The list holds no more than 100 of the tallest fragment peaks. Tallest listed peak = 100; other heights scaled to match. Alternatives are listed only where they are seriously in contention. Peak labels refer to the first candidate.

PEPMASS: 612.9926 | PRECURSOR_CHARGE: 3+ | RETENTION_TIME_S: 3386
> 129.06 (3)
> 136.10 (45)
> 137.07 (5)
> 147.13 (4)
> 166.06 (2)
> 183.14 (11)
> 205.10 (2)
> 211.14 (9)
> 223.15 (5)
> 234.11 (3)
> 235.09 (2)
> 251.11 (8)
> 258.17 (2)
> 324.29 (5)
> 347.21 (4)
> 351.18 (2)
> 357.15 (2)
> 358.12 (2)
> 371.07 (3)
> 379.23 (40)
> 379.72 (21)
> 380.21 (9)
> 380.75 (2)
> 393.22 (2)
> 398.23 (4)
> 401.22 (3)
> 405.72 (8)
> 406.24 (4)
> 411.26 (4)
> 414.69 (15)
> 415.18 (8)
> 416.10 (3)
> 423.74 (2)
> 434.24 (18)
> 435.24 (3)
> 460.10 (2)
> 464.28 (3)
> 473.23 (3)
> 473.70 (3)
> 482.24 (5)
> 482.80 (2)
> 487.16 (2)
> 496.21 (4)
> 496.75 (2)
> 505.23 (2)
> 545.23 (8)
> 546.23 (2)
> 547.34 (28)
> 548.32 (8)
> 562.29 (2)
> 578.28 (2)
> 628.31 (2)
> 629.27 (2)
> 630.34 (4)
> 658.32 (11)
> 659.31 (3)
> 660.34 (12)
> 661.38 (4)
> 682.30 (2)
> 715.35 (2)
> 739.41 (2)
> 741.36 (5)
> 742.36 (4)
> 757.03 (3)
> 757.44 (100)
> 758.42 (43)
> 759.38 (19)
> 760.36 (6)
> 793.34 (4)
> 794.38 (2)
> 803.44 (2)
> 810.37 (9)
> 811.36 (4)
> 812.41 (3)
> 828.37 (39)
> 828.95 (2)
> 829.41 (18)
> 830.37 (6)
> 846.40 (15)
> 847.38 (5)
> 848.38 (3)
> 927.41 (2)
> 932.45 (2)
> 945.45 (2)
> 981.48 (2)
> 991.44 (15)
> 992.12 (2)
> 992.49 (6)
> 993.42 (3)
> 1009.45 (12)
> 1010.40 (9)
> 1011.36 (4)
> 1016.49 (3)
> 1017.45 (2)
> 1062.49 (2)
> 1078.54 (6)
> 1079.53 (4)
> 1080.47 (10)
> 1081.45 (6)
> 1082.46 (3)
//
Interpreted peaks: no ion series assigned
Possible sequences: unassigned
Neutral mass: 1835.956 Da

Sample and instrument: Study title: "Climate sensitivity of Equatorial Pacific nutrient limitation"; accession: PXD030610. Recorded for this sample: organism: marine plankton community; material: filtered near-surface seawater particles. Digestion was done with trypsin. Data were collected with HCD fragmentation on Orbitrap Fusion. Fragment tolerance: 0.5 m/z.